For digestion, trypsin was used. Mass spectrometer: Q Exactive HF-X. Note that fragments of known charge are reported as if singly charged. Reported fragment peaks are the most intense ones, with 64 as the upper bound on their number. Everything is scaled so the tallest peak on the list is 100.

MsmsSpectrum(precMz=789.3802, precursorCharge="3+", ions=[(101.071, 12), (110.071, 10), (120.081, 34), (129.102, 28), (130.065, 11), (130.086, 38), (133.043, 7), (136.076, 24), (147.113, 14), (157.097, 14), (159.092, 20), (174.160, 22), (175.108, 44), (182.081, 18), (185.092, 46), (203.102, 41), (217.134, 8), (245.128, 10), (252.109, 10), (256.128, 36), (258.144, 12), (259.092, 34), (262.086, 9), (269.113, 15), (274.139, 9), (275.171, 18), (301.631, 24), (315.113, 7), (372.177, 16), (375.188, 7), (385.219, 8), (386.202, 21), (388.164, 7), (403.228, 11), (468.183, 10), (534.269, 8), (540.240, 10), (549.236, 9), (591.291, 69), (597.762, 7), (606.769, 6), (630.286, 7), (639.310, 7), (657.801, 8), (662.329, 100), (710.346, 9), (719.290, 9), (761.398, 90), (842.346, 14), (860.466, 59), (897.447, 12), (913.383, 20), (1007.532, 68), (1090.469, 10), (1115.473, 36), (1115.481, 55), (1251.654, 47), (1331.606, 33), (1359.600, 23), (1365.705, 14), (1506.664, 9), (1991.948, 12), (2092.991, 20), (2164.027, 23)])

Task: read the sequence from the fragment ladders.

The precursor ion at m/z 789.3802 carries charge 3+, so its neutral mass is 2365.119 Da.

With water plus a proton (19.018) as the starting point, the y ladder from the C-terminus reads:
y1 147.113: +128.095 = K
y2 275.171: +128.058 = Q
y3 403.228: +128.057 = Q
y4 534.269: +131.041 = M
y5 591.291: +57.022 = G
y6 662.329: +71.038 = A
y7 761.398: +99.069 = V
y8 860.466: +99.068 = V
y9 1007.532: +147.066 = F
y11 1251.654: +244.122 = a gap, perhaps F + P, or L/I + M
y12 1365.705: +114.051 = N
y ion 1991.948: +626.243 = an unresolved gap
y ion 2092.991: +101.043 = T
y ion 2164.027: +71.036 = A
From the final y ion to the full peptide (MH+): 202.10 = maybe T + T

b ladder as read from the N-terminus, with a proton (1.007) as the base:
b2 203.102: +202.095 = a gap, perhaps A + M, or T + T
b3 274.139: +71.037 = A
b4 375.188: +101.049 = T
b ion 1115.481: +740.293 = an unresolved gap
b ion 1359.600: +244.119 = a gap, perhaps F + P, or L/I + M
b ion 1506.664: +147.064 = F

These singly charged ions give only part of the sequence: <202.095>AT<626.243>N<244.119>FVVAGMQQK.

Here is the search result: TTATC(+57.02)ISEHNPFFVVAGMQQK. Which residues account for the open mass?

The gap of 202.095 is TT, calculated 202.095.
The gap of 626.243 is C(+57.02)ISEH, calculated 626.248.
The gap of 244.119 is PF, calculated 244.121.
The peptide's calculated mass is 2365.119 Da.

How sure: confident, 99%
Assignments:
662.329 y6+
761.398 y7+
591.291 y5+
1007.532 y9+
860.466 y8+
1115.481 b10+
1251.654 y11+
185.092 b2-H2O+
175.108 a2+
203.102 b2+
130.086 y1-NH3+
256.128 b3-H2O+
120.081 immonium F
1331.606 a12+
129.102 y1-H2O+
1359.600 b12+
2164.027 y19+
386.202 y3-NH3+
2092.991 y18+
275.171 y2+
147.113 y1+
1365.705 y12+
101.071 immonium Q
1991.948 y17+
258.144 y2-NH3+
403.228 y3+
110.071 immonium H
245.128 internal-PF
252.109 internal-HN
468.183 internal-SEHN
1506.664 b13+
549.236 b10-H2O++
274.139 b3+
262.086 internal-TC(+57.02)
217.134 internal-PF-CO
534.269 y4+
385.219 y3-H2O+
597.762 b11-H2O++
375.188 b4+
133.043 immonium C(cam)
630.286 b6-H2O+
388.164 internal-MQQ
606.769 b11++